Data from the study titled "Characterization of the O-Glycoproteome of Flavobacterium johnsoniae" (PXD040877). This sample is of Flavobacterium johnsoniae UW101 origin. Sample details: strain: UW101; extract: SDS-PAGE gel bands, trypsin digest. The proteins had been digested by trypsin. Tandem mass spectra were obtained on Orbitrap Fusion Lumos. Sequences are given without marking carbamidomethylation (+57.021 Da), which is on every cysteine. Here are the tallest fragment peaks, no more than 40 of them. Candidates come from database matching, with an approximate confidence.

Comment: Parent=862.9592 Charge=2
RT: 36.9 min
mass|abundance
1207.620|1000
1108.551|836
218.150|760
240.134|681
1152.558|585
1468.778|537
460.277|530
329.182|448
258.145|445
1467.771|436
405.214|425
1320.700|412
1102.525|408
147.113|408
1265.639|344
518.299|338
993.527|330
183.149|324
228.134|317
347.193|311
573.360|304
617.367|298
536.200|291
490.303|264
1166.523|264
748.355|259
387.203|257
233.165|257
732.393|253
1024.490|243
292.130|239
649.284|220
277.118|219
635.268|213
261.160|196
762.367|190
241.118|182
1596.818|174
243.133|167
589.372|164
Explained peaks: 147.113 = y1+, 218.150 = y2+, 347.193 = y3+, 460.277 = y4+, 573.360 = y5+, 993.527 = y8+, 1108.551 = y9+, 1207.620 = y10+, 1320.700 = y11+, 1467.771 = y12+, 1596.818 = y13+, 258.145 = b2+, 405.214 = b3+, 518.299 = b4+, 617.367 = b5+, 732.393 = b6+, 1024.490 = b8+, 1152.558 = b9+, 1265.639 = b10+, 329.182 = y3-H2O+, 240.134 = b2-H2O+, 241.118 = b2-NH3+, 387.203 = b3-H2O+, 490.303 = a4+, 589.372 = a5+, 233.165 = int. FI-CO, 243.133 = int. LE, 261.160 = int. FI, 277.118 = int. EF, 292.130 = int. YQ, 536.200 = int. DEYQ, 1468.778 = y12+ isotope
Peptide call: KEFIVDEYQILEAK
Reliability: high, 99%
Formula: C80H125N17O25
Calculated monoisotopic mass: 1723.9033 Da
Explained intensity: 85%
Cleavages seen: 12 of 13
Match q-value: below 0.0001
Protein: Indole-3-glycerol phosphate synthase (trpC, A5FA71)
Location: 116-129
Species: Flavobacterium johnsoniae
Observed mass: 1723.904 Da